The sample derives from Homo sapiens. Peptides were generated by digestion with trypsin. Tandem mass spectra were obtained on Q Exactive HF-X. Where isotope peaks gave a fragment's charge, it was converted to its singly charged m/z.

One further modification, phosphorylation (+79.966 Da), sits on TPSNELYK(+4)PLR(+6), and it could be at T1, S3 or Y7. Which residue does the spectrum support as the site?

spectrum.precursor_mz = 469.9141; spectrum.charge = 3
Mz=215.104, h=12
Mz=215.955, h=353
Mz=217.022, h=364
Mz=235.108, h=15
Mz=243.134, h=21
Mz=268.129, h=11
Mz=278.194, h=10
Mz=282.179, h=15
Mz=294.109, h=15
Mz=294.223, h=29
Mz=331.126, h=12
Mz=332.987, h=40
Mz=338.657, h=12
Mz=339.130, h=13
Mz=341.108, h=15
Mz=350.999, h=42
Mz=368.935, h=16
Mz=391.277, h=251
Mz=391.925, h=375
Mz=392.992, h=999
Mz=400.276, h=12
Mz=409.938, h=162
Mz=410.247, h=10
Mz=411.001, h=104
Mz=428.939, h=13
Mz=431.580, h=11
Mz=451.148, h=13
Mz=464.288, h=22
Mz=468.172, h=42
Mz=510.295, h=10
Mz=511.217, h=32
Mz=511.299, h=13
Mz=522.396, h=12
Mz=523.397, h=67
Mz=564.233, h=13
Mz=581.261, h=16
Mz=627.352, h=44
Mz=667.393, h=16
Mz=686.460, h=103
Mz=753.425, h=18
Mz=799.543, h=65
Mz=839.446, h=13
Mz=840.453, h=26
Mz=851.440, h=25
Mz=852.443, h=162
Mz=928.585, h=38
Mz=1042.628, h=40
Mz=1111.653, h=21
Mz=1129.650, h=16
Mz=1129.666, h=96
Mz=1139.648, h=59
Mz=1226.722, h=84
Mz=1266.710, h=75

y9 at 1129.666 and y10 at 1226.722: consistent with T1, not with S3. The fragment evidence, y5 at 686.460, y9 at 1129.666 and y10 at 1226.722, agrees with T1 but not with Y7. The modification is assigned to T1: T(ph)PSNELYK(+4)PLR(+6).

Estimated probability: 0.95
Explained peaks: 391.277: y3; 686.460: y5; 1129.666: y9; 1226.722: y10; 523.397: y4; 799.543: y6; 1042.628: y8; 928.585: y7; 511.217: b5-H3PO4; 294.223: y2; 1111.653: y9-H2O; 331.126: int(SNE); 400.276: y6^2; 268.129: b3-H3PO4